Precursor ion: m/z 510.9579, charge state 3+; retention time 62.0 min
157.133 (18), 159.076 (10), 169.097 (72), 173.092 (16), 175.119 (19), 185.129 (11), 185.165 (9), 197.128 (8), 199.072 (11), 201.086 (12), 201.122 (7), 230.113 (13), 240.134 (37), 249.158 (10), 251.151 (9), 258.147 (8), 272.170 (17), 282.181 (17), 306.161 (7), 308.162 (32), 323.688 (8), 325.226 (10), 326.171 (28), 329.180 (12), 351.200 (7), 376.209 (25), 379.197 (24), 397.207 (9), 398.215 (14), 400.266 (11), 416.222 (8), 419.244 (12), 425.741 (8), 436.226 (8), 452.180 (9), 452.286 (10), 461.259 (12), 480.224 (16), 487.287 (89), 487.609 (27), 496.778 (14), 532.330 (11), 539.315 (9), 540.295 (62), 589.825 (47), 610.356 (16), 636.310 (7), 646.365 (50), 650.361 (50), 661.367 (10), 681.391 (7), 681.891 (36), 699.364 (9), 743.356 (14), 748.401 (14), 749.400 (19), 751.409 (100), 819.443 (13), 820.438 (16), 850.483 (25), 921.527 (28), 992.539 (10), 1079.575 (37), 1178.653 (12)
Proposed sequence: APALVSAAVTYSKPR
Reliability: almost certain
Runners-up: none in contention
Mods: none | Formula: C69H115N19O20 | Theoretical neutral mass: 1529.8566 Da | Mass error: -3.1 ppm | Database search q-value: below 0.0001 | Precursor neutral mass: 1529.852 Da
Peak labels: int AL-CO 157.133 | int SA 159.076 | b_2 169.097 | y_1 175.119 | int AL 185.129 | int VT 201.122 | int SAA 230.113 | b_3 240.134 | int VSA 258.147 | y_2 272.170 | int PAL 282.181 | int VSAA 329.180 | y_6 2+ 376.209 | int YSK 379.197 | y_3 400.266 | y_7 2+ 425.741 | b_5 452.286 | y_8 2+ 461.259 | y_9 2+ 496.778 | b_6 539.315 | y_10 2+ 540.295 | y_11 2+ 589.825 | b_7 610.356 | y_12 2+ 646.365 | y_5 650.361 | b_8 681.391 | y_13 2+ 681.891 | y_6 751.409 | y_7 850.483 | y_9 992.539 | y_10 1079.575 | y_11 1178.653
Further peaks fit a co-eluting peptide: EAASELLMR [z=2] - b_2 201.086 | y_2 306.161 | y_3 419.244 | y_4 532.330 | y_5 661.367 | y_6 748.401 | y_7 819.443

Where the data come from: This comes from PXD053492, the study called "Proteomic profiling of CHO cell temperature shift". The origin of the sample is Cricetulus griseus. Experimental condition: strain: CHO-K1 (monoclonal antibody producing); material: cells; medium: SFM-II; treatment: 37 °C (no shift). For digestion, trypsin was used. These are HCD spectra acquired on Orbitrap Eclipse.